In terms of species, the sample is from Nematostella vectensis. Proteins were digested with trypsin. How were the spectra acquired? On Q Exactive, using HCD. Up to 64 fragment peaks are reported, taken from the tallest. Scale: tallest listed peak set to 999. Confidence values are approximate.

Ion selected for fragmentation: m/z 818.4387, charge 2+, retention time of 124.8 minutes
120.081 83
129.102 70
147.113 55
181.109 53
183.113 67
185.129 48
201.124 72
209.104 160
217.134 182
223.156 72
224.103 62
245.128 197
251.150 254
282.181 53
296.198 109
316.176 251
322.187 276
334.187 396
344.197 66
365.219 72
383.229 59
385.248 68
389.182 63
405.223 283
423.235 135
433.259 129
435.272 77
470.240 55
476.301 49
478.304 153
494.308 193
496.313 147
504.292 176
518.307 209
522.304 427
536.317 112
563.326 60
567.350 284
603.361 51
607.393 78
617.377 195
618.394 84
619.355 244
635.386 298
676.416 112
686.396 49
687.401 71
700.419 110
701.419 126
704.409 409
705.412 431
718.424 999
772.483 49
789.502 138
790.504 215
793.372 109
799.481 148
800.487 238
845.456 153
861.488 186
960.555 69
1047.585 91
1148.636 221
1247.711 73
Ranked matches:
#1 GSPFVTSVGQITAMLK (0.90)
PTMs: none; Calculated monoisotopic mass: 1634.8702 Da; Precursor mass error: -4.5 ppm; Cleavages seen: 7 of 15; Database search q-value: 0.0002; Taxon: Nematostella vectensis; Measured neutral mass: 1634.863 Da; Order not fixed by the main ion series: G1-F4, G9-I11, T12-L15
Fragment annotation: 120.08 (imm F), 129.10 (y1-H2O), 147.11 (y1), 224.10 (b3-H2O), 389.18 (b4), 470.24 (b5-H2O), 563.33 (y5), 861.49 (y8), 960.56 (y9), 1047.59 (y10), 1148.64 (y11), 1247.71 (y12)